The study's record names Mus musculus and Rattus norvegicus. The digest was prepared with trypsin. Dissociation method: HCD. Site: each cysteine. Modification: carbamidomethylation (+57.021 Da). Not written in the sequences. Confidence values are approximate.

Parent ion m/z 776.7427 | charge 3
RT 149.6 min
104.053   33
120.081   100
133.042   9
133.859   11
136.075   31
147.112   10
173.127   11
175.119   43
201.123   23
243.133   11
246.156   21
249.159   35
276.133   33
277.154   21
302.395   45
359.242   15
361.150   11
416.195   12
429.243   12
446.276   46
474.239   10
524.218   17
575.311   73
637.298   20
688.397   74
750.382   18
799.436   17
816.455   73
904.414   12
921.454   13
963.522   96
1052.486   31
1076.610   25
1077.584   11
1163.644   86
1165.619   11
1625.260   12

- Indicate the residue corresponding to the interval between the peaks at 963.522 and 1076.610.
  They sit 113.088 apart, and that matches leucine or isoleucine (L/I) (residue mass 113.084).

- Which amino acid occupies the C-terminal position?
  The residue is arginine (R).

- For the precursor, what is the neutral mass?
  2327.206 Da, obtained as 3 × (m/z − 1.00728).

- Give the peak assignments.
  175.119 y1 +R, 246.156 y2 +A, 359.242 y3 +L, 446.276 y4 +S, 575.311 y5 +E, 688.397 y6 +I, 816.455 y7 +Q, 963.522 y8 +F, 1076.610 y9 +L, 1163.644 y10 +S, 277.154 b2 +LY, 524.218 b4 +SC, 637.298 b5 +I, 750.382 b6 +I, 921.454 b8 +GN, 1052.486 b9 +M, 429.243 y4-NH3, 799.436 y7-NH3, 904.414 b8-NH3, 249.159 a2, 173.127 int(IS-CO), 201.123 int(IS), 243.133 int(IE), 276.133 int(FQ), 361.150 int(SCI), 416.195 int(IGNM), 474.239 int(SCII), 104.053 immonium M, 120.081 immonium F, 133.042 immonium C(cam), 136.075 immonium Y

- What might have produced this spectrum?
  LYSCIIGNMISLFQIESLAR (firm)

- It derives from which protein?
  Cytoskeleton-associated protein 5 (Ckap5, A2AGT5, Mus musculus), residues 1613 to 1632 (other genes whose proteins hold it: 1).

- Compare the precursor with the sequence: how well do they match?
  theoretical_mz=776.7412; error=+1.9 ppm.

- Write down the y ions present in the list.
  y1, y2, y3, y4, y5, y6, y7, y8, y9 and y10.

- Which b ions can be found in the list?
  b2, b4, b5, b6, b8 and b9.